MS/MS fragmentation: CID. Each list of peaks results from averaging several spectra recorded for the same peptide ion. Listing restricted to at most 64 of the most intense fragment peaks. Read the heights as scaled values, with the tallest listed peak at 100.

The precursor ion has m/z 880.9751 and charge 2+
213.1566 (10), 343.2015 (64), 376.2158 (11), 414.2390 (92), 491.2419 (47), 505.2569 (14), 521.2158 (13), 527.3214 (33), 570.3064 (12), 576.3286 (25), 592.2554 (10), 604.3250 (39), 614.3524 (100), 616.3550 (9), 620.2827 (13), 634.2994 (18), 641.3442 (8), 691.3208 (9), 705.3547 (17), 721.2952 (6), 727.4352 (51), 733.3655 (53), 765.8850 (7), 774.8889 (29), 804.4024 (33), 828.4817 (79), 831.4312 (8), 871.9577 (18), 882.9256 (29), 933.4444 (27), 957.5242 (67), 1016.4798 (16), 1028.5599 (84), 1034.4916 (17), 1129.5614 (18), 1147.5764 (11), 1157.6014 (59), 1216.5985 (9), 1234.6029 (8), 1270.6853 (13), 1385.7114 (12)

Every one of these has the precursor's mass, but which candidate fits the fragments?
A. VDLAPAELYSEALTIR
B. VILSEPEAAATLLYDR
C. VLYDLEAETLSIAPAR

C, VLYDLEAETLSIAPAR.

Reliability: very strong, 99%
Assigned peaks: y3 = 343.2015, y4 = 414.2390, y5 = 527.3214, y6 = 614.3524, y7 = 727.4352, y8 = 828.4817, y9 = 957.5242, y10 = 1028.5599, y11 = 1157.6014, y12 = 1270.6853, y13 = 1385.7114, y14 2+ = 774.8889, y15 2+ = 831.4312, b2 = 213.1566, b3 = 376.2158, b4 = 491.2419, b5 = 604.3250, b6 = 733.3655, b7 = 804.4024, b8 = 933.4444, b9 = 1034.4916, b10 = 1147.5764, b11 = 1234.6029, y14-H2O 2+ = 765.8850, b9-H2O = 1016.4798, b10-H2O = 1129.5614, b11-H2O = 1216.5985, a5 = 576.3286, precursor-H2O 2+ = 871.9577, internal-LYDL = 505.2569, internal-YDLE = 521.2158